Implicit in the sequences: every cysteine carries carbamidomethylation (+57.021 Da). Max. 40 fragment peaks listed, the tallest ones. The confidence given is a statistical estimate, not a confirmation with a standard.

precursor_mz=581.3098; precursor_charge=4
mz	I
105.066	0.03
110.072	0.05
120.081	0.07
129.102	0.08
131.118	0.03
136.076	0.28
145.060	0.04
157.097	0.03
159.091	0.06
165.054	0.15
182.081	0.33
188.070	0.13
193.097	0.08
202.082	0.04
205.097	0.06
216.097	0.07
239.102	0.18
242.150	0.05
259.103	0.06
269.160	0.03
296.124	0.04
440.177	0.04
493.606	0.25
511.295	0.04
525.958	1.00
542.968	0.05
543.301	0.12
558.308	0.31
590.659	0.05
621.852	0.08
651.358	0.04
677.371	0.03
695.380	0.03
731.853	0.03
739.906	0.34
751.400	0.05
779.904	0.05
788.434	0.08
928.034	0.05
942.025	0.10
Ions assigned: 182.08 -> y_1 +Y, 239.10 -> y_2 +G, 296.12 -> y_3 +G, 440.18 -> y_5 +SG, 739.91 -> b_13 2+, 493.61 -> b_13 3+, 788.43 -> b_14 2+ +P, 525.96 -> b_14 3+, 558.31 -> b_15 3+ +P, 590.66 -> b_16 3+ +P, 942.03 -> b_17 2+ +I, 695.38 -> b_20 3+ +SGG, 511.30 -> b_4-NH3, 145.06 -> int. SG, 202.08 -> int. SGG, 259.10 -> int. SGGG, 136.08 -> imm Y
First choice: DKKREEAPSLRPAPPPISGGGY
Chance of being right: 90%
Competing matches: -
PTMs: none
Molecular formula: C102H164N30O32
Calculated mass: 2321.2128 Da
Mass error: -1.2 ppm
Bonds covered: 8 of 21
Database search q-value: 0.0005
Order not fixed by the main ion series: D1-A13, S18-G19

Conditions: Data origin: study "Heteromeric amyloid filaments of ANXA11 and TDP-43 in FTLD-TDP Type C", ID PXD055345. organism=Homo sapiens. Experimental condition: material: prefrontal cortex, sarkosyl-insoluble filament extract; clinical group: FTLD-TDP type C; extract: sarkosyl-insoluble, chymotrypsin digest; fraction: 4. Peptides were produced with chymotrypsin as the protease. Spectra were acquired by HCD fragmentation; the instrument was Q Exactive Plus.